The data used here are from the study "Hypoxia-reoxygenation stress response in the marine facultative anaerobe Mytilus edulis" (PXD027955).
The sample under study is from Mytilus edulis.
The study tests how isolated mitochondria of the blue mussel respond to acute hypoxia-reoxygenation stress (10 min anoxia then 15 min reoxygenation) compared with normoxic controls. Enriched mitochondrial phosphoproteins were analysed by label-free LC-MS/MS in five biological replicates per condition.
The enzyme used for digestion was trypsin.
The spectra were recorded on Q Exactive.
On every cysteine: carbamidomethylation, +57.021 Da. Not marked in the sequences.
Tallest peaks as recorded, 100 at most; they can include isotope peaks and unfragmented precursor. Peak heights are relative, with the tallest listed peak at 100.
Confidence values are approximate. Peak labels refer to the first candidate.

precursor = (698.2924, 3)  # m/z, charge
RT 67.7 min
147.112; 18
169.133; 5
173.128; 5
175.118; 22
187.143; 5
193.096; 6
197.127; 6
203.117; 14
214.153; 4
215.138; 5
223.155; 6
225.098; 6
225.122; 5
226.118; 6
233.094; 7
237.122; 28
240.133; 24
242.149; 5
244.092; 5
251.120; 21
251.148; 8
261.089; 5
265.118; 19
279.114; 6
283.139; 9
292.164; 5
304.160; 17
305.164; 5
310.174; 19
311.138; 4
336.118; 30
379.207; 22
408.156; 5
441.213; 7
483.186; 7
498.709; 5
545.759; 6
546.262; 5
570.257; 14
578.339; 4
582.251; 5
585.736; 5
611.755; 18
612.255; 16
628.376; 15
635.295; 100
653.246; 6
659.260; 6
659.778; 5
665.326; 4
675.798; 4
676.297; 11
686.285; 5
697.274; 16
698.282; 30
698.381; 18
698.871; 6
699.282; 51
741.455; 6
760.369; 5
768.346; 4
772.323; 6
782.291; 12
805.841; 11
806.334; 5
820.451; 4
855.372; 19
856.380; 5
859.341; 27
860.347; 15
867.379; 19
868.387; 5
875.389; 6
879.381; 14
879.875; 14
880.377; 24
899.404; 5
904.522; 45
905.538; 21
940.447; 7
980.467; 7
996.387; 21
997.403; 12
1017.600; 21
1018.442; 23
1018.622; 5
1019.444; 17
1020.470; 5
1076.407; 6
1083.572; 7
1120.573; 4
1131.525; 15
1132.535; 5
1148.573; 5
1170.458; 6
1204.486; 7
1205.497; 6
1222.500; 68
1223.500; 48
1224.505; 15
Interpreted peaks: y1 +K at 147.112, y2 +Y at 310.174, y3 +M at 441.213, y4 +E at 570.257, y6 +SD at 772.323, y7 +S at 859.341, y8++ +H at 498.709, y10 +PE at 1222.500, y10++ at 611.755, y11++ +K at 675.798, y13++ +ME at 805.841, y14++ +F at 879.381, b3 +DGY at 336.118, b4 +F at 483.186, y2-H2O at 292.164, y10-H2O at 1204.486, FME internal at 408.156, PEHSSD internal at 653.246, y10++ M+1 at 612.255, y7 M+1 at 860.347, y10-H2O M+1 at 1205.497, y10 M+1 at 1223.500, y10 M+2 at 1224.505
Sequence: DGYFMEKPEHSSDEMYK
Match probability: 99%
Modified residues: none
Chemical formula: C91H129N21O32S2
Monoisotopic mass: 2091.8554 Da
Explained intensity: 28%
Cleavages seen: 11 of 16
Taxon: Mytilus edulis
Observed mass: 2091.855 Da
Order taken from the database: D1-Y3, M5-E6, P8-E9, S12-D13